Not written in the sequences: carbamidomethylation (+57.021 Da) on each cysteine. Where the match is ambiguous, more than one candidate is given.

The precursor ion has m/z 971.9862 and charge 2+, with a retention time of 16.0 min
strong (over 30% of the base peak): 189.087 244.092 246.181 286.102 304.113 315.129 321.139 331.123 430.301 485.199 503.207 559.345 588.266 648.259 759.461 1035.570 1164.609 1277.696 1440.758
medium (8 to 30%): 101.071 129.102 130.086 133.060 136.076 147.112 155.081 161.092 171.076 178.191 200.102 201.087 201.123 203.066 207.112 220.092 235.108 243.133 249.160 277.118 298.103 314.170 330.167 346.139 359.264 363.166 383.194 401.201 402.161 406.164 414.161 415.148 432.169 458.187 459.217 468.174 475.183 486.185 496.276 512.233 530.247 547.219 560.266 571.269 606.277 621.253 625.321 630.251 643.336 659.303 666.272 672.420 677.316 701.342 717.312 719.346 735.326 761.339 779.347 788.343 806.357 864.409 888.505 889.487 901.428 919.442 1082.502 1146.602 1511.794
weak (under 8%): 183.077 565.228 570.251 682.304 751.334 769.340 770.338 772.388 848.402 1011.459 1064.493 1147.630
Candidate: TSDQAYIEFESIEAIVK (confident)
Mods: none
Chemical formula: C87H135N19O31
Mass error: +0.4 ppm
Matched intensity: 67%
Backbone bonds with an ion: 15 of 16
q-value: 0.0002
Order not shown by the fragments: T1-S2
Fragment ions: 147.11: y1; 246.18: y2; 359.26: y3; 430.30: y4; 559.35: y5; 672.42: y6; 759.46: y7; 888.51: y8; 1035.57: y9; 1164.61: y10; 1277.70: y11; 1440.76: y12; 1511.79: y13; 189.09: b2; 304.11: b3; 432.17: b4; 503.21: b5; 666.27: b6; 779.35: b7; 129.10: y1-H2O; 130.09: y1-NH3; 1146.60: y10-H2O; 171.08: b2-H2O; 286.10: b3-H2O; 414.16: b4-H2O; 415.15: b4-NH3; 485.20: b5-H2O; 486.19: b5-NH3; 648.26: b6-H2O; 761.34: b7-H2O; 161.09: a2; 183.08: int. EA-H2O; 200.10: int. QA; 201.09: int. EA; 201.12: int. SI; 203.07: int. SD; 207.11: int. AY-CO; 235.11: int. AY; 243.13: int. IE; 244.09: int. DQ; 277.12: int. EF; 314.17: int. IEA; 315.13: int. DQA; 330.17: int. ESI; 331.12: int. SDQ; 363.17: int. QAY; 401.20: int. SIEA; 402.16: int. SDQA; 101.07: Q immonium; 136.08: Y immonium

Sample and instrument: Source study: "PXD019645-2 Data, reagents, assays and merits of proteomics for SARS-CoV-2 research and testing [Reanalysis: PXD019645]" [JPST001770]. Digestion protease: trypsin. The instrument was Orbitrap Fusion Lumos.